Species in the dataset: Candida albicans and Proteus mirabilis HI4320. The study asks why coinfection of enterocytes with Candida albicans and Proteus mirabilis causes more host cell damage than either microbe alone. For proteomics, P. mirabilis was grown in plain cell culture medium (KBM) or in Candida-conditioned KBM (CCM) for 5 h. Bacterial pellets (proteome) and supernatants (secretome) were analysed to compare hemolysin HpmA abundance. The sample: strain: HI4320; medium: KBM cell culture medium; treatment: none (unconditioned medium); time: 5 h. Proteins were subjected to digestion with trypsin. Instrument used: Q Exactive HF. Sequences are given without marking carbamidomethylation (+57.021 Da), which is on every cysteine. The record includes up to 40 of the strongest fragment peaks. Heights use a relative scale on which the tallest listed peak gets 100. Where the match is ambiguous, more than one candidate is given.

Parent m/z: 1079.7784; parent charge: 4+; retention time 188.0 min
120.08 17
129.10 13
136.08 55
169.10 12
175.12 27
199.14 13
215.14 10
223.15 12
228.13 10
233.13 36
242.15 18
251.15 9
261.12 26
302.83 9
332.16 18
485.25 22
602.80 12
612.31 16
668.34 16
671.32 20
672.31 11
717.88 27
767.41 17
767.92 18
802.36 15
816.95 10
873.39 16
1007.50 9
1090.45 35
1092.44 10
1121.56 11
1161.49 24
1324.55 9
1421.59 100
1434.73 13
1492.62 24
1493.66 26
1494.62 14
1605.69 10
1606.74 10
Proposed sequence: KLEEHGALENTIVVVASASESAALQYLAPYAGCAMGEYFR
Est. probability: 0.90
Chemical formula: C191H295N49O61S2 | Monoisotopic mass: 4315.0929 Da | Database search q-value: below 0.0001 | From protein: ATP synthase subunit alpha (atpA, B4F0E5) | Precursor neutral mass: 4315.084 Da
Fragment matches: 1421.59 -> y12 | 136.08 -> immonium Y | 233.13 -> internal-PY-CO | 1090.45 -> y9 | 717.88 -> b13^2 | 175.12 -> y1 | 261.12 -> internal-PY | 1161.49 -> y10 | 1492.62 -> y13 | 485.25 -> y3 | 671.32 -> y5 | 242.15 -> internal-LQ | 767.92 -> b14^2+i | 332.16 -> internal-APY | 120.08 -> immonium F | 767.41 -> b14^2 | 873.39 -> y7 | 668.34 -> b12^2 | 802.36 -> y6 | 199.14 -> internal-VV | 602.80 -> b11-H2O^2 | 169.10 -> internal-AP | 1121.56 -> b10 | 1605.69 -> y14 | 215.14 -> internal-TI | 816.95 -> b15^2 | 1324.55 -> y11 | 1007.50 -> b9